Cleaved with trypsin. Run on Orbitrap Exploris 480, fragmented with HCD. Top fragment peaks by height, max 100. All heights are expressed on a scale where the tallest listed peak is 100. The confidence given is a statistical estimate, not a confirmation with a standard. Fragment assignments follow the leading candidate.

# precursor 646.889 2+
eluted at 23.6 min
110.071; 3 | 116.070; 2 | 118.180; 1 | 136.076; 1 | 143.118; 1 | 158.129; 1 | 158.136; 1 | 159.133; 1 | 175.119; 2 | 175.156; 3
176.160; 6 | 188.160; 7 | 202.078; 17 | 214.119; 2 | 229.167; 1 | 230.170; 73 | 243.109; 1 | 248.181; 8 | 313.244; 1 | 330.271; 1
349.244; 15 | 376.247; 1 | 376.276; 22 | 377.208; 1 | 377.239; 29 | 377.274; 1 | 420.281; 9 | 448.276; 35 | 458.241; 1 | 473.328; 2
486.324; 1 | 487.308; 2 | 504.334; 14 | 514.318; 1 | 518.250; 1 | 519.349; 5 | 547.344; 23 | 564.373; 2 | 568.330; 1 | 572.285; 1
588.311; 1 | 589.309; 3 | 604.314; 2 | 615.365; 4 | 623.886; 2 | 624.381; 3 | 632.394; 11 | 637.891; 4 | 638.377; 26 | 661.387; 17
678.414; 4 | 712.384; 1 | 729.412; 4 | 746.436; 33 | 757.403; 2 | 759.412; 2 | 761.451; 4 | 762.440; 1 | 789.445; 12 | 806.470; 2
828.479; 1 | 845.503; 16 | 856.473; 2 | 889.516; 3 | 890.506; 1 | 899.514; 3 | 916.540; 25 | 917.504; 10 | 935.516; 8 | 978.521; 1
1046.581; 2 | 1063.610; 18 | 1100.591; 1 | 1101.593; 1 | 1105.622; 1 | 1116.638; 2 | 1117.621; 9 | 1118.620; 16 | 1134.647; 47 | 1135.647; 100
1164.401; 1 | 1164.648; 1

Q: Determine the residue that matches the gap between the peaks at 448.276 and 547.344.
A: Observed difference: 99.068. Matching residue: valine (V). Residue mass: 99.068.

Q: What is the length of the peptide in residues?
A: The peptide is 7 residues long.

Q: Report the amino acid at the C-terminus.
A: Lysine, symbol K.

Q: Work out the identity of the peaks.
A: 376.276: y1 +K(tmt); 504.334: y2 +Q; 632.394: y3 +Q; 746.436: y4 +N; 845.503: y5 +V; 916.540: y6 +A; 377.239: b1 +(tmt)-F; 448.276: b2 +A; 547.344: b3 +V; 661.387: b4 +N; 789.445: b5 +Q; 917.504: b6 +Q; 486.324: y2-18; 487.308: y2-17; 615.365: y3-17; 729.412: y4-17; 828.479: y5-17; 899.514: y6-17; 349.244: a1; 420.281: a2; 519.349: a3; 761.451: a5; 637.891: precursor-18^2; 638.377: precursor-17^2; 214.119: int. VN; 243.109: int. NQ; 230.170: tag ion

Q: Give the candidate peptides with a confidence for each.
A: (tmt)-FAVNQQK(tmt)
Assignment confidence: 0.99
Also possible: none in contention

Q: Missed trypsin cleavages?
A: It has none.

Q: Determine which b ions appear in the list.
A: b1, b2, b3, b4, b5 and b6.

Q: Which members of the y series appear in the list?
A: y1, y2, y3, y4, y5 and y6.